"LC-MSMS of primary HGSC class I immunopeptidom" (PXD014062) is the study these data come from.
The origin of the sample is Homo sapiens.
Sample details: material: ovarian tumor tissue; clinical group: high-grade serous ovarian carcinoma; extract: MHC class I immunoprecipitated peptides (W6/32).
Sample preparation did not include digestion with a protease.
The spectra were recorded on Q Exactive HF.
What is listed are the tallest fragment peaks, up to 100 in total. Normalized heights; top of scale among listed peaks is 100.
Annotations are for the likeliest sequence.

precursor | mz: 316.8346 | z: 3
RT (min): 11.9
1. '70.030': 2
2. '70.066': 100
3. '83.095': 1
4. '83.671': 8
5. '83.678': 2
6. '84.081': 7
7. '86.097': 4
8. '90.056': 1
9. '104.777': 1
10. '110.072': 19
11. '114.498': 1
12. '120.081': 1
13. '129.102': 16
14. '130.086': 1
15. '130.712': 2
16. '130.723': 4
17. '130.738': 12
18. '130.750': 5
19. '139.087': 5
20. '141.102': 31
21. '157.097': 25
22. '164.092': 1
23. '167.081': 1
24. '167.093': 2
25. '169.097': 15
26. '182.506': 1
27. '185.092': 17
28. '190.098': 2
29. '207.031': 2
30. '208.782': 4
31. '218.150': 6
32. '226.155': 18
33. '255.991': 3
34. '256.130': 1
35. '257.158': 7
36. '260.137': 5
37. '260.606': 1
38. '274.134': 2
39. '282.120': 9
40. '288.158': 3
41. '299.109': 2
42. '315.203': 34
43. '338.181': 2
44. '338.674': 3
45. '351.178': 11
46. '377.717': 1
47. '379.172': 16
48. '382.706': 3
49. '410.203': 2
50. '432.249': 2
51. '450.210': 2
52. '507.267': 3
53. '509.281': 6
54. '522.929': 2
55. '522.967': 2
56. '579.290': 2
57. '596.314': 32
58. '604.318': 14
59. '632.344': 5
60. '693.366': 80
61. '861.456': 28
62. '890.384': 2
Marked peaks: 90.06 is y1 +A, 218.15 is y2 +K, 315.20 is y3 +P, 509.28 is y5 +GH, 596.31 is y6 +S, 693.37 is y7 +P, 382.71 is y8²⁺ +A, 861.46 is y9 +P, 185.09 is b2 +SP, 256.13 is b3 +A, 579.29 is y6-NH3, 338.18 is y7-H2O²⁺, 338.67 is y7-NH3²⁺, 167.08 is b2-H2O, 157.10 is a2, 141.10 is PA-CO internal, 169.10 is PA internal, 226.16 is PK internal, 282.12 is SGH internal, 379.17 is PSGH internal, 410.20 is PAPSG internal, 604.32 is PSGHPK internal, 70.07 is P immonium, 84.08 is K-NH3 immonium, 110.07 is H immonium
Sequences that fit:
1. SPAPSGHPKA	99%
Modifications: none; Mass error: -0.5 ppm; Matched intensity: 78%; Backbone bonds with an ion: 8 of 9; Species: Homo sapiens; Stretches of unproven order: G6-H7